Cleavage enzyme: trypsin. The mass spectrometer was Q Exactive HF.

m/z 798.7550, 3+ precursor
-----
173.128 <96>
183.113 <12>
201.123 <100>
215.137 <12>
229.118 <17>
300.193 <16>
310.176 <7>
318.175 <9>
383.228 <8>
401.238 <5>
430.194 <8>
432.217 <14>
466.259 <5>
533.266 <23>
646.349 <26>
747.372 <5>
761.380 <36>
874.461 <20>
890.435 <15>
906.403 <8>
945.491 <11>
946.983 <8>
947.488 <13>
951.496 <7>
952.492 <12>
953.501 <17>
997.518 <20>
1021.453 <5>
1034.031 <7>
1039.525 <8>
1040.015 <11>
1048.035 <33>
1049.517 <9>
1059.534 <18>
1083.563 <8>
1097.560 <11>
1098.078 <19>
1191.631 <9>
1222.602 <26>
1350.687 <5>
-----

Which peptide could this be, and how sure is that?
SLVTTLNSDLKYNALDLTNNGK (0.99)

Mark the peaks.
a(2) 173.128 | b(2)-H2O 183.113 | b(2) 201.123 | internal-TL 215.137 | internal-DL 229.118 | b(3) 300.193 | y(3) 318.175 | b(4)-H2O 383.228 | b(4) 401.238 | internal-LNSD 430.194 | y(4) 432.217 | y(5) 533.266 | y(6) 646.349 | y(7) 761.380 | y(8) 874.461 | y(16)++ 890.435 | y(9) 945.491 | y(17)++ 946.983 | y(17)++ isotope 947.488 | y(18)++ 997.518 | y(19)-NH3++ 1039.525 | y(19)++ 1048.035 | y(10) 1059.534 | y(20)++ 1097.560 | y(11) 1222.602 | y(12) 1350.687

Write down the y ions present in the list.
y3, y4, y5, y6, y7, y8, y9, y10, y11, y12, y16, y17, y18, y19 and y20.